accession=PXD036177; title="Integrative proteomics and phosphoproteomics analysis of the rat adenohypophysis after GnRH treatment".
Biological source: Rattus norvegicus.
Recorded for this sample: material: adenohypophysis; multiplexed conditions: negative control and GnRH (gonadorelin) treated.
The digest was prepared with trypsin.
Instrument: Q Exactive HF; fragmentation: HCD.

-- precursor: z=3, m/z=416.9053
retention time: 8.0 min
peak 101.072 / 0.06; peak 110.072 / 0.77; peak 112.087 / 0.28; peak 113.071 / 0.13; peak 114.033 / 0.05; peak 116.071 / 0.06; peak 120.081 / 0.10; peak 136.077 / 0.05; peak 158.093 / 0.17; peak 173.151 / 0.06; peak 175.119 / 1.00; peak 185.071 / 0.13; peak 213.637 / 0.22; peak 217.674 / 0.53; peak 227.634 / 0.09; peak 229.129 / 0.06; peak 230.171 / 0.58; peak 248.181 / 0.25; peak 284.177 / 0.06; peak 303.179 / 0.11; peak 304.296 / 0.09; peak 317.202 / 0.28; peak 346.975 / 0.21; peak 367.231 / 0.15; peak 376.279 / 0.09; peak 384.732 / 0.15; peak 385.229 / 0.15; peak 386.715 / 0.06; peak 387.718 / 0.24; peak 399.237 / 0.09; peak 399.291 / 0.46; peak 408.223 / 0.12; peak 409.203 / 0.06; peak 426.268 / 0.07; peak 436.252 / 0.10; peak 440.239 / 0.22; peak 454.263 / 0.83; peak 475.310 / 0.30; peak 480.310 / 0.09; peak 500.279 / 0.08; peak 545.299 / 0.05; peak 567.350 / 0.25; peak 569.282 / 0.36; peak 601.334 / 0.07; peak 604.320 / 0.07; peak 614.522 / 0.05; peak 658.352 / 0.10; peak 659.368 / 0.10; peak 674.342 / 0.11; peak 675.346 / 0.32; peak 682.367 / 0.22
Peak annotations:
175.119 y1
303.179 y2
440.239 y3
569.282 y4
682.367 y5
317.202 b1
454.263 b2
227.634 b2++
567.350 b3
284.177 b3++
158.093 y1-NH3
436.252 b2-H2O
426.268 a2
101.072 imm. Q
110.072 imm. H
112.087 imm. R-NH3
230.171 intact tag
Peptide matches:
1) (+229.16)-SHLIEHQR (99%)
Elemental formula: C51[13C]4H90N17[15N]O15; Mass error: +0.2 ppm; Matched intensity: 53%; Bonds covered: 7 of 7; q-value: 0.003; From protein: Zinc finger protein 189 (Zfp189, D3ZRX1); Residues: 255-262; Precursor neutral mass: 1247.694 Da